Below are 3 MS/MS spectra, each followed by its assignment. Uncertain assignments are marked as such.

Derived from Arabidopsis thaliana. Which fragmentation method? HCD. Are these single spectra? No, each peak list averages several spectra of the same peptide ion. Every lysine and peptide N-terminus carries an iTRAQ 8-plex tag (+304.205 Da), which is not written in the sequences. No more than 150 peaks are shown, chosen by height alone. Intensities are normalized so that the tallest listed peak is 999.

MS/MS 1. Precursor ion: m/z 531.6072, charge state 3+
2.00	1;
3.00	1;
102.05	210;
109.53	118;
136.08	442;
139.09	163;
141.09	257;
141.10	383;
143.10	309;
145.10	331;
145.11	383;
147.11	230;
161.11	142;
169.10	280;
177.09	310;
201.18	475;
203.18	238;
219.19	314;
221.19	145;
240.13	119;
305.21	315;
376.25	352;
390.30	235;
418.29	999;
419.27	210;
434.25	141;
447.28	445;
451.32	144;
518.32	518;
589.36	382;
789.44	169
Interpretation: AAAAEAATSEPAASA
Confidence: high
Molecular formula: C59[13C]7H109N18[15N]O26; Residues the ladder does not order: E5-A6, A7-A13, S14-A15
Assignments: 102.05 E immonium | 177.09 y2+ | 240.13 internal-PAA | 305.21 tag ion | 376.25 b1+ | 447.28 b2+ | 518.32 b3+ | 589.36 b4+ | 789.44 b6+

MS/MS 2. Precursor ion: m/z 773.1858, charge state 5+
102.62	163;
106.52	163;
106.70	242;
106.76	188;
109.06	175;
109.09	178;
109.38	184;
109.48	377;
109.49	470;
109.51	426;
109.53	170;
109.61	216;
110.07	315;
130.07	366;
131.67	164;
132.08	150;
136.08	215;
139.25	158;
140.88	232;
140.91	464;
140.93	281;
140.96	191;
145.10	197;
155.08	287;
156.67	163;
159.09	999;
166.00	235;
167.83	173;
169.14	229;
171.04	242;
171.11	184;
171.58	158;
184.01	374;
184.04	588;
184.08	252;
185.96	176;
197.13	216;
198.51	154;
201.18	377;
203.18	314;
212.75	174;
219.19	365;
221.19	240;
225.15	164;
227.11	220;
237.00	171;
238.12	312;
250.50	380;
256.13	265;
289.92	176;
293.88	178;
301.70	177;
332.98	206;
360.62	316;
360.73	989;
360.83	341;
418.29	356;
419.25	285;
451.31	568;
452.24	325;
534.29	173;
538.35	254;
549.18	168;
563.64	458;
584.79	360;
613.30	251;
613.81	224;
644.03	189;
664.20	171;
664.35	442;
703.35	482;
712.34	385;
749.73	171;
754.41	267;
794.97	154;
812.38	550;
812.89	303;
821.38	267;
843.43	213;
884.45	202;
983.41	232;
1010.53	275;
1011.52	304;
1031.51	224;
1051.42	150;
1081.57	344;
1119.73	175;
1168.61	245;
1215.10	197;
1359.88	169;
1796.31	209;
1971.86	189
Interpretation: LMDYGFHGPTMSWPVPGTLM[Oxidation]IEPTESESK
Confidence: low
Other possibilities: LMDYGFHGPTMSW[Oxidation]PVPGTLMIEPTESESK (very low); LMDYGFHGPTM[Oxidation]SWPVPGTLMIEPTESESK (very low)
Same sequence; the site is what is uncertain.
Assignments (best match): 110.07 H immonium | 136.08 Y immonium | 159.09 W immonium | 238.12 internal-GPT-H2O | 256.13 internal-GPT | 418.29 b1+ | 451.31 y1+ | 452.24 internal-PVPGT | 538.35 y2+ | 584.79 b7++ | 613.30 b8++ | 613.81 b8++ iso1 | 664.35 b3+ | 703.35 b10-H2O++ | 712.34 b10++ | 754.41 y4+ | 812.38 b12-H2O++ | 812.89 b12-H2O++ iso1 | 821.38 b12++ | 884.45 b5+ | 1031.51 b6+ | 1081.57 y7+ | 1168.61 b7+

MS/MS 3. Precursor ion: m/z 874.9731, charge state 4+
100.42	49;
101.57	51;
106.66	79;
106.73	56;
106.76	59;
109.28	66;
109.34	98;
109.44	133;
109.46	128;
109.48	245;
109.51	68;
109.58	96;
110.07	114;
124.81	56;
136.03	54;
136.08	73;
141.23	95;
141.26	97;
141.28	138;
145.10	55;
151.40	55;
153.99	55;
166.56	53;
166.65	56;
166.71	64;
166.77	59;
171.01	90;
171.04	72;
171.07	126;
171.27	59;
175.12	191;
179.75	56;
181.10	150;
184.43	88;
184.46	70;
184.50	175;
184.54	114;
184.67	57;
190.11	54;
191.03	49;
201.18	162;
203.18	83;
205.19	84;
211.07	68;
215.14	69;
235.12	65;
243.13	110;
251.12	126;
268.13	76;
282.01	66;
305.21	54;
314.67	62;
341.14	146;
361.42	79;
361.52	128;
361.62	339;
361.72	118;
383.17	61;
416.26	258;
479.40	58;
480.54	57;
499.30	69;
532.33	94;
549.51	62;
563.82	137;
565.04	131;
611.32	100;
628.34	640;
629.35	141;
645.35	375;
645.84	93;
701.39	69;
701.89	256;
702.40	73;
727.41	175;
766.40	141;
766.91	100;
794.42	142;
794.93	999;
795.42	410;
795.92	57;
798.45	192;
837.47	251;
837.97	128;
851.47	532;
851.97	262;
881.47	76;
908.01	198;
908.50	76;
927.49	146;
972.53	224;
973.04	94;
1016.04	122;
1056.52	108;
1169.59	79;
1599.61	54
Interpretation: MKEEYLEGLLESPTVIEEAVPDQLR
Confidence: very high
Molecular formula: C141[13C]14H254N36[15N]2O50S; Residues the ladder does not order: M1-E3, P13-V15, P21-D22, Q23-L24
Assignments: 136.08 Y immonium | 175.12 y1+ | 215.14 internal-LE-CO | 243.13 internal-LE | 305.21 tag ion | 314.67 y5++ | 341.14 internal-PDQ | 416.26 y3+ | 499.30 b3++ | 563.82 b4++ | 611.32 y5-NH3+ | 628.34 y5+ | 629.35 y5+ iso1 | 645.35 b5++ | 645.84 b5++ iso1 | 701.89 b6++ | 702.40 b6++ iso1 | 727.41 y6+ | 766.40 b7++ | 766.91 b7++ iso1 | 794.93 b8++ | 795.42 b8++ iso1 | 795.92 b8++ iso2 | 798.45 y7+ | 851.47 b9++ | 851.97 b9++ iso1 | 908.01 b10++ | 908.50 b10++ iso1 | 927.49 y8+ | 972.53 b11++ | 973.04 b11++ iso1 | 1016.04 b12++ | 1056.52 y9+ | 1169.59 y10+